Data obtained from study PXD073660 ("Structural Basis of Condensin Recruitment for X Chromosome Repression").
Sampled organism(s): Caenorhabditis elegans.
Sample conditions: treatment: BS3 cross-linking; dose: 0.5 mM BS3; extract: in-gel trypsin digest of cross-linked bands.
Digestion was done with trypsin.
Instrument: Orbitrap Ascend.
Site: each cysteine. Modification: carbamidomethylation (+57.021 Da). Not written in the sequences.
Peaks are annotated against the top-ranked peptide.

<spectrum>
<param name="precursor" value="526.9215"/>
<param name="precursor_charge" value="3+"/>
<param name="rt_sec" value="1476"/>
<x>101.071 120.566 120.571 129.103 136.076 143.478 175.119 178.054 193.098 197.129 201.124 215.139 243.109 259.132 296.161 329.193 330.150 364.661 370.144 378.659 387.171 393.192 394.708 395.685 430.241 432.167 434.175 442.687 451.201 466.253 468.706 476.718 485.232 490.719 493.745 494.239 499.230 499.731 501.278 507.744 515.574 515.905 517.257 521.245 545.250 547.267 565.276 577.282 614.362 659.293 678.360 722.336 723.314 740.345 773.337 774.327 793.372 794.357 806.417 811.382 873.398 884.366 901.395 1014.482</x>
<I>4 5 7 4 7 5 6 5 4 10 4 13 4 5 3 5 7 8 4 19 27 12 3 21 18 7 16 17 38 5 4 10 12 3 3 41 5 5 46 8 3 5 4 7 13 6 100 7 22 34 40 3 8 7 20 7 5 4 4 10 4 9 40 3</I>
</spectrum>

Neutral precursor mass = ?
Evaluating 3 × (m/z − 1.00728) gives 1577.743 Da.

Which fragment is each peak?
y1 +R 175.119 | y3 +AM[+15.9949] 393.192 | y4 +T 494.239 | y5 +A 565.276 | y6 +L 678.360 | y7 +Q 806.417 | b3 +CRD 432.167 | b4 +L 545.250 | b5 +N 659.293 | b5^2 330.150 | b6 +N 773.337 | b6^2 387.171 | b7 +Q 901.395 | b7^2 451.201 | b8 +L 1014.482 | b8^2 507.744 | y3-64 329.193 | y4-64 430.241 | y5-64 501.278 | y5-18 547.267 | y6-64 614.362 | y7-18^2 394.708 | b6-17^2 378.659 | b7-17 884.366 | b7-17^2 442.687 | b8-17^2 499.230 | a4 517.257 | a7 873.398 | precursor-17^3 521.245 | internal NQ 243.109 | imm Q 101.071 | b8-17^2 iso1 499.731

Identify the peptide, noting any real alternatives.
1. CRDLNNQLATAM[+15.9949]R (99%)

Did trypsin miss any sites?
1: after R2.

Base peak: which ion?
m/z: 565.276 | Ion: y5 | Description: the last 5 residues (ATAMR), charge 1+

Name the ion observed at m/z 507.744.
The m/z 507.744 peak is b8^2, meaning the first 8 residues (CRDLNNQL), charge 2+.

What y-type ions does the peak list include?
y1, y3, y4, y5, y6 and y7.